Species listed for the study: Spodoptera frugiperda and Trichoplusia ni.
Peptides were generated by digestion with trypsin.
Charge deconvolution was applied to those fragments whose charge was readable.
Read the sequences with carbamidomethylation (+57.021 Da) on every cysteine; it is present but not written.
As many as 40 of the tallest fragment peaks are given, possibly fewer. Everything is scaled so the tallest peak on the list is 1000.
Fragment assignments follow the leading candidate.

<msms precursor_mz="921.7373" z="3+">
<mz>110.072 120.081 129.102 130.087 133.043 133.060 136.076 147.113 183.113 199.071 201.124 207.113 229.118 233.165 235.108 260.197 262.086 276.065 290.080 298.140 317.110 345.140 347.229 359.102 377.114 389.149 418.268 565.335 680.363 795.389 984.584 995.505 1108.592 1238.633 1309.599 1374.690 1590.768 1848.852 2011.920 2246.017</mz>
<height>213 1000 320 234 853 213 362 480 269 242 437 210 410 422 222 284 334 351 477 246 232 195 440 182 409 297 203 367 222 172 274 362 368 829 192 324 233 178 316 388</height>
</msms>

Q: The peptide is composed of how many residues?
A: Length: 23 residues.

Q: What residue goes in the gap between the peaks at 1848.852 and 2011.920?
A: The two peaks differ by 163.068; this matches tyrosine (Y), residue mass 163.063.

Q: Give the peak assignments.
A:
- y1 +K, 147.11
- y2 +L, 260.20
- y3 +S, 347.23
- y4 +A, 418.27
- y5 +F, 565.34
- y6 +D, 680.36
- y7 +D, 795.39
- y9 +TV, 995.51
- y10 +L, 1108.59
- y12 +HE, 1374.69
- y14 +DT, 1590.77
- y16 +EE, 1848.85
- y17 +Y, 2011.92
- y19 +SF, 2246.02
- b2 +LD, 229.12
- b3 +C, 389.15
- y1-18, 129.10
- y1-17, 130.09
- a2, 201.12
- int SF-28, 207.11
- int SF, 235.11
- int CE-28, 262.09
- int DC, 276.07
- int CE, 290.08
- int CES-18, 359.10
- int CES, 377.11
- immonium H, 110.07
- immonium F, 120.08
- immonium C(cam), 133.04
- immonium Y, 136.08

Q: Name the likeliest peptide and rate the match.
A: LDCESFYEEDTHELTVDDFASLK, very high, 99%